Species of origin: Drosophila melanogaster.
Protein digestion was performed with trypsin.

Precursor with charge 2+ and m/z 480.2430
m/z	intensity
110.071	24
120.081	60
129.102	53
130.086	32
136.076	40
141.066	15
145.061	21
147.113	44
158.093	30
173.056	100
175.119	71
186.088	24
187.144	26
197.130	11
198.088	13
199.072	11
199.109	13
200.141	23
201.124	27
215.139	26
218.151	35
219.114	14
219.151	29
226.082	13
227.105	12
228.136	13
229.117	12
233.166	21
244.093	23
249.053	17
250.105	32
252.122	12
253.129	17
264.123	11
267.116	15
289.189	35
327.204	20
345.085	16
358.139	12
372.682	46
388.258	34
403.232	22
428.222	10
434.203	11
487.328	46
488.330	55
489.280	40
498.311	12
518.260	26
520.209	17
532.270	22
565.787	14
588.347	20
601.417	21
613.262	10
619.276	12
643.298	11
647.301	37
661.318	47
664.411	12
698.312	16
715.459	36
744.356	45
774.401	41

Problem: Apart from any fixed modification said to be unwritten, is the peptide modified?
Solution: No, none.

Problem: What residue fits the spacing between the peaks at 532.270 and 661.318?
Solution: Gap of 129.048 observed, consistent with residue mass 129.043 for glutamate (E).

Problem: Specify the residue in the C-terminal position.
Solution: Arginine, symbol R.

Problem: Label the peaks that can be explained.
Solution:
- 175.119: y1+
- 403.232: y3+
- 532.270: y4+
- 661.318: y5+
- 774.401: y6+
- 186.088: b2+
- 158.093: a2+

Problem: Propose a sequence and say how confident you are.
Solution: NALEEVER
Certainty: 0.99
Another precursor seems to contribute: DGANIVVAAK, charge 2, m/z 479.27; its peaks: y1+ 147.113, b2+ 173.056, y2+ 218.151, b3+ 244.093, y3+ 289.189, b4+ 358.139, y4+ 388.258, y5+ 487.328